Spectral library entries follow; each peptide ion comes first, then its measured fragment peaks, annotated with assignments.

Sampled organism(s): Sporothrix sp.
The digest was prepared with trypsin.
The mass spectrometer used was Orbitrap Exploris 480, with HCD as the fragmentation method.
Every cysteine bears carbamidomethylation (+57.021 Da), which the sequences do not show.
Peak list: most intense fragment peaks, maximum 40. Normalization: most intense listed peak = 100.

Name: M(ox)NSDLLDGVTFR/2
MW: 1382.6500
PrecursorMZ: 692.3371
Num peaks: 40
120.0808 100 immonium F
129.1024 65
130.0862 19
136.0757 46
147.1130 27
153.0778 18
159.0925 17
169.1337 44
171.1492 81
172.0714 15
173.0925 14
175.1192 56 y1
181.0726 38
183.1491 18
197.1292 18
199.1443 60
201.1231 16
215.1395 23
226.1196 24
229.1567 17
230.1125 21
244.1304 30
245.1302 28
262.0860 22 b2
274.1880 27
312.1574 25
360.1529 15
579.3276 40 y5
649.3604 14
673.3822 16
674.3560 17
675.3512 20
694.3525 42 y6
807.4377 39 y7
920.5251 22 y8
1035.5566 21 y9
1071.5950 61
1122.5769 25 y10
1153.6024 17
1202.6477 15
Assignment confidence: 0.90